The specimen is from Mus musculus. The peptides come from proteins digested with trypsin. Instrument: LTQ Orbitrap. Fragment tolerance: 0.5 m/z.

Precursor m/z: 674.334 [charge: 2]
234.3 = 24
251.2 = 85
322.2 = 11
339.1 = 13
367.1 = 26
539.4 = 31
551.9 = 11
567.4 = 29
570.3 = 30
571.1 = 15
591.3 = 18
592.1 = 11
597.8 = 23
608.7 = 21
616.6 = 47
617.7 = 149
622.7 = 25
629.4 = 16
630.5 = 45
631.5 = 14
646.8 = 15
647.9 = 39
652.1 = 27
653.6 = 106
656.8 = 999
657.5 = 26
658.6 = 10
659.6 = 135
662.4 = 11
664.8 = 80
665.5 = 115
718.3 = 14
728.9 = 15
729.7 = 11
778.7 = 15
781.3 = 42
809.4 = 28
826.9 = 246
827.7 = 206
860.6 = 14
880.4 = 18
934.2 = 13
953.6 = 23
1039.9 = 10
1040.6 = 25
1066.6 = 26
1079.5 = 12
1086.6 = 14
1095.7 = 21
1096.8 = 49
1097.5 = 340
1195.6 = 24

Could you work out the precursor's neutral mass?
That works out to 1346.653 Da: (m/z − 1.00728) × 2.

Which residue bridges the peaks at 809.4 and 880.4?
The residue matching the gap of 71.0 is alanine (A), residue mass 71.0.

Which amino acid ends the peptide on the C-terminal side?
It is lysine (K).

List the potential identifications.
  LHGSGDLEAWEK[+6.0201]: 99%

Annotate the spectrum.
y10+	1097.5
y11++	617.7
precursor-H2O++	665.5
b2+	251.2
y4+	539.4
b6+	567.4
b8+	809.4
b10+	1066.6
a4+	367.1
y9+	1040.6
b11+	1195.6
y8+	953.6
b9+	880.4
b7-H2O+	662.4

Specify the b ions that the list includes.
b2, b6, b8, b9, b10 and b11.

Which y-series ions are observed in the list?
y4, y8, y9, y10 and y11.